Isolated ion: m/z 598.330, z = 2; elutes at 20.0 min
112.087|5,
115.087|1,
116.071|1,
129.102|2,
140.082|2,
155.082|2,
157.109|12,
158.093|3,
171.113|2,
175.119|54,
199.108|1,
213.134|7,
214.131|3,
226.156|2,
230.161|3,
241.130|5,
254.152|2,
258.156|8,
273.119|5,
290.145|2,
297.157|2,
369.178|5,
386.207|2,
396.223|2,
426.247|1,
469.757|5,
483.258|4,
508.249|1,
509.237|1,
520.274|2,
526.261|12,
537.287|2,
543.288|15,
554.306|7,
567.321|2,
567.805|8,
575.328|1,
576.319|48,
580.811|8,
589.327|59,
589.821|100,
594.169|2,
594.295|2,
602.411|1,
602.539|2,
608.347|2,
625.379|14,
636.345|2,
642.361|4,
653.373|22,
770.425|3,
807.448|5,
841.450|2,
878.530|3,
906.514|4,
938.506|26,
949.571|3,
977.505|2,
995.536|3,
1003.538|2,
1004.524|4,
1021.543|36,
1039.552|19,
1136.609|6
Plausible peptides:
1. RTPAQVPGVDR	0.99
Molecular formula: C50H86N18O16 | Bond coverage: 9 of 10 | Order not fixed by the main ion series: P7-G8
Fragment matches:
Imm-R-NH3 112.09
internal-PG 155.08
y1-H2O 157.11
y1-NH3 158.09
internal-TP-CO 171.11
y1 175.12
internal-TP 199.11
a2 230.16
b2-NH3 241.13
internal-VPG 254.15
b2 258.16
y2-NH3 273.12
y2 290.15
internal-PAQ 297.16
internal-PGVD 369.18
internal-PAQV 396.22
b4 426.25
y9^2+ 469.76
y10^2+ 520.27
y5-NH3 526.26
y5 543.29
b5 554.31
p-H2O^2+ 589.33
p-NH3^2+ 589.82
a6 625.38
b6-NH3 636.35
y6 642.36
b6 653.37
b8 807.45
y8 841.45
b9 906.51
y9 938.51
b10-H2O 1003.54
b10-NH3 1004.52
b10 1021.54
y10 1039.55

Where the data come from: Sample conditions: run type: standard. MS/MS fragmentation: HCD. The sample consists of synthetic peptides.